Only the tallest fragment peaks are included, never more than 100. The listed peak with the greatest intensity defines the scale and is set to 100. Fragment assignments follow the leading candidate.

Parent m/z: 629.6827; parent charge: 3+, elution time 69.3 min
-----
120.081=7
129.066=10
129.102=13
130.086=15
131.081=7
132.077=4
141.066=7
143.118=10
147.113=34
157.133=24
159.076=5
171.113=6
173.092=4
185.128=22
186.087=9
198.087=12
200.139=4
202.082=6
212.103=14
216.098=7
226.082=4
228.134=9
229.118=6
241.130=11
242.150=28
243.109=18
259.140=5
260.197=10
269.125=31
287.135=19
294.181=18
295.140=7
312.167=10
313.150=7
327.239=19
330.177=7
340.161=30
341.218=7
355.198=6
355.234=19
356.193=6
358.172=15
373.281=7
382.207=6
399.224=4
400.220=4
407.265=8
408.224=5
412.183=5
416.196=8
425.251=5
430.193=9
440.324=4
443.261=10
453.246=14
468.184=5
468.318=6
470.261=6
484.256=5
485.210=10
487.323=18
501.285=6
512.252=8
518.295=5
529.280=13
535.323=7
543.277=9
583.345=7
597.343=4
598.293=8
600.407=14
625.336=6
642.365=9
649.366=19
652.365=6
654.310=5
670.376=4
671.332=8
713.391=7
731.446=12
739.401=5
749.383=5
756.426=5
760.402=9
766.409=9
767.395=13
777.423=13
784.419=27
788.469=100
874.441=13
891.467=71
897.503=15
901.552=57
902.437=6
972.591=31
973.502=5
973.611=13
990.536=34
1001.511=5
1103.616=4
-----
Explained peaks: 147.113 y1, 294.181 y2, 407.265 y3, 535.323 y4, 649.366 y5, 777.423 y6, 891.467 y7, 990.536 y8, 1103.616 y9, 185.128 b2, 242.150 b3, 355.234 b4, 468.318 b5, 583.345 b6, 670.376 b7, 784.419 b8, 897.503 b9, 129.102 y1-H2O, 130.086 y1-NH3, 518.295 y4-NH3, 760.402 y6-NH3, 874.441 y7-NH3, 973.502 y8-NH3, 652.365 b7-H2O, 766.409 b8-H2O, 767.395 b8-NH3, 157.133 a2, 327.239 a4, 440.324 a5, 756.426 a8, 356.193 internal-NQL, 399.224 internal-GILD, 430.193 internal-LDSN, 485.210 internal-NQNQ, 120.081 Imm-F
Best hit: IAGILDSNIVNQNQLFK 99%
Modifications: none | Chemical formula: C84H139N23O26 | Monoisotopic mass: 1886.0262 Da | Precursor error: +0.1 ppm | Explained intensity: 41% | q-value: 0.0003 | Observed mass: 1886.026 Da | Order not shown by the fragments: I1-A2
Apparently also in the isolation window: AGGTALGMINLLK/2 at m/z 629.86, with 129.066 b2, 186.087 b3, 260.197 y2, 287.135 b4, 358.172 b5, 373.281 y3, 487.323 y4, 600.407 y5, 731.446 y6, 788.469 y7, 901.552 y8, 972.591 y9

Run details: The peptides come from proteins digested with trypsin. Data were collected with HCD fragmentation on Orbitrap Exploris 480.